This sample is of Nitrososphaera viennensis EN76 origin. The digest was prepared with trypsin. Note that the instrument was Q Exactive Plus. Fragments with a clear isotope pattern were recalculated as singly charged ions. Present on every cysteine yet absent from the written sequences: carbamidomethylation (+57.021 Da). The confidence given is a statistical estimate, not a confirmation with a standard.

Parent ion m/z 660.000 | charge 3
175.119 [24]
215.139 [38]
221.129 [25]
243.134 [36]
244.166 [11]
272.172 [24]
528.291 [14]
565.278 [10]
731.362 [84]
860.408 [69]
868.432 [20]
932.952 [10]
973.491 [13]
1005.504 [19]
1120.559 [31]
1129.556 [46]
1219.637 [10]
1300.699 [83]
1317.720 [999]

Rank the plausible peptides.
IESDKWVFIEGCKNPR 0.99

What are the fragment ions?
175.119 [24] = y1
215.139 [38] = a2
221.129 [25] = unknown
243.134 [36] = b2
244.166 [11] = unknown
272.172 [24] = y2
528.291 [14] = unknown
565.278 [10] = unknown
731.362 [84] = y6
860.408 [69] = y7
868.432 [20] = y14^2+
932.952 [10] = y15^2+
973.491 [13] = y8
1005.504 [19] = b8
1120.559 [31] = y9
1129.556 [46] = unknown
1219.637 [10] = y10
1300.699 [83] = unknown
1317.720 [999] = unknown

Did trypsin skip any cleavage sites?
The number of missed sites is 2: after K5 and K13.

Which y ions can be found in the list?
y1, y2, y6, y7, y8, y9, y10, y14 and y15.